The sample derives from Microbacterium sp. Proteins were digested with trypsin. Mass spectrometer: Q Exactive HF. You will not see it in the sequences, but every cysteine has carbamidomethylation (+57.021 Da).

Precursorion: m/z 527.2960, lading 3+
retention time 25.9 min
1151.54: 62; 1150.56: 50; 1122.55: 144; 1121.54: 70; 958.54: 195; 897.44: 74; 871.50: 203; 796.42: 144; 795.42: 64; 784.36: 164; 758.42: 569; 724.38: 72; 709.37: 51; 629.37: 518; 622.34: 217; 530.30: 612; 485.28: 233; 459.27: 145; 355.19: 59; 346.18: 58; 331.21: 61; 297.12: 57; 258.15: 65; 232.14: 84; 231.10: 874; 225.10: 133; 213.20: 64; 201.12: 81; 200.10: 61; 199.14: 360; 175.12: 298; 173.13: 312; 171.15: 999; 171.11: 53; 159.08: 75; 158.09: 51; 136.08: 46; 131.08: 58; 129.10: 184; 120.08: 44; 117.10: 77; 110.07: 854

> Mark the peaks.
175.12: y1, 232.14: y2, 331.21: y3, 459.27: y4, 530.30: y5, 629.37: y6, 758.42: y7, 871.50: y8, 958.54: y9, 485.28: b4, 622.34: b5, 709.37: b6, 355.19: b6++, 158.09: y1-NH3, 346.18: b6-H2O++, 171.11: internal VA, 173.13: internal SL-CO, 200.10: internal AQ, 201.12: internal SL, 225.10: internal HS, 110.07: H immonium

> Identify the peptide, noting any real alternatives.
NRLTHSLEVAQVGR, 0.99

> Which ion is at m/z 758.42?
That's y7 at m/z 758.42, in other words the last 7 residues (EVAQVGR), charge 1+.

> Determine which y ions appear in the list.
y1, y2, y3, y4, y5, y6, y7, y8 and y9.

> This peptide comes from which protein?
Deoxyguanosinetriphosphate triphosphohydrolase (DC432_10330, A0A2T7WE17, Microbacterium testaceum), residues 69 to 82 (shared; other genes: 7).

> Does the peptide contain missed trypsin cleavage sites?
Yes: after R2 (1 in all).